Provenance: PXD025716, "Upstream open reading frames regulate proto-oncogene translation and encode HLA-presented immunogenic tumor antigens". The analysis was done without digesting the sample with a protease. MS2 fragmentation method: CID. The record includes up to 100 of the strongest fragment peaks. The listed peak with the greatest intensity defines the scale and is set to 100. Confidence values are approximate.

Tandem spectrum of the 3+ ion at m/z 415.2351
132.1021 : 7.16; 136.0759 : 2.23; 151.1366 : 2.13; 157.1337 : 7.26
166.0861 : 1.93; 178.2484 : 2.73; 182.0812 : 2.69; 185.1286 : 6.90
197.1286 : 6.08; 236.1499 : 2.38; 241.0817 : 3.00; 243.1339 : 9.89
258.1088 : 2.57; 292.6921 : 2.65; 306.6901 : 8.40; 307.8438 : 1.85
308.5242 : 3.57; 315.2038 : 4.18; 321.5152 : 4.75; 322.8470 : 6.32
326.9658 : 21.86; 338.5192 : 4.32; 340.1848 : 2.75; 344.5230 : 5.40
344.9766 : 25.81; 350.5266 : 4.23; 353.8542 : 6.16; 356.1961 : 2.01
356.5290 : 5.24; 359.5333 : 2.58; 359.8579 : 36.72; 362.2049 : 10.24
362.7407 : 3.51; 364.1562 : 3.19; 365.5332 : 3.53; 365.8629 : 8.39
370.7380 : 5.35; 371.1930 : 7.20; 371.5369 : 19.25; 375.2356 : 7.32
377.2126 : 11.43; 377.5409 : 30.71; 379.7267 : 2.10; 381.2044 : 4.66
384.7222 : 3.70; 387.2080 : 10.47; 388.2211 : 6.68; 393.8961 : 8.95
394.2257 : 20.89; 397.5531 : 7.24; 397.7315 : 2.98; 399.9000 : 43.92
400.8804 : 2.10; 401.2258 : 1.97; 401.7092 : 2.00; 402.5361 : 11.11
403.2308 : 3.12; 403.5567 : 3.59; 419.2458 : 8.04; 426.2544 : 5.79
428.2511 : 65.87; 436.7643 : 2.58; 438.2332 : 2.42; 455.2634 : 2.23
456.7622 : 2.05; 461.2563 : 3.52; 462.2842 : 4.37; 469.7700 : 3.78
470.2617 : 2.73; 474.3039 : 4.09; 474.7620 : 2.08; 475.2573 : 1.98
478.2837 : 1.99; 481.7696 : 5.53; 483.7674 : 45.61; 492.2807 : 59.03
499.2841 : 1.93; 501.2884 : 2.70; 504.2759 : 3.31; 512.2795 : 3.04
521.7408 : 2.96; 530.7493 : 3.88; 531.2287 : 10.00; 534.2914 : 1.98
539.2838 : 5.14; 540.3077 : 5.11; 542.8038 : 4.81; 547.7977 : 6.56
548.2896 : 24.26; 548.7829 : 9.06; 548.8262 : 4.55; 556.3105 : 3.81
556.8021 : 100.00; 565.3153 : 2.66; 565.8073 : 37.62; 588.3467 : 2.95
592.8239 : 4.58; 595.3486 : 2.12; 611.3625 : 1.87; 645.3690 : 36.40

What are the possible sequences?
1. RRWLKDQEL [very strong]

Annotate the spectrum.
ion	m/z
y1	132.1021
y2-H2O	243.1339
b4 2+	306.6901
b5 2+	370.7380
y3-H2O	371.1930
b6-H2O 2+	419.2458
b6 2+	428.2511
b7-NH3 2+	483.7674
b7 2+	492.2807
b3	499.2841
b8-H2O 2+	547.7977
b8-NH3 2+	548.2896
b8 2+	556.8021
b4-NH3	595.3486